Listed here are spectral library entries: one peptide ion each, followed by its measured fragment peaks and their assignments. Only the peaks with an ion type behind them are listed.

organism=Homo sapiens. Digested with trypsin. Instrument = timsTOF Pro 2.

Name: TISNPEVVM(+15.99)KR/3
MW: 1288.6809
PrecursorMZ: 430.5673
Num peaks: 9
380.212 5 y6-H2O++
485.314 36 y4-CH4SO+
549.314 36 y4+
648.385 100 y5+
713.429 25 y6-CH4SO+
777.421 61 y6+
810.478 80 y7-CH4SO+
874.476 97 y7+
1075.554 14 y9+
Reliability: 0.99

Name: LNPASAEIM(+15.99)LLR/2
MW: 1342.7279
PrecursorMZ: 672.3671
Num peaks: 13
396.225 4 b4+
456.206 5 internal PASAE
661.407 3 y5+
726.447 4 y6-CH4SO+
790.449 13 y6+
861.484 12 y7+
884.515 13 y8-CH4SO+
948.516 43 y8+
955.549 3 y9-CH4SO+
1001.549 5 y9-H2O+
1019.548 12 y9+
1052.602 17 y10-CH4SO+
1116.603 100 y10+
Reliability: 0.99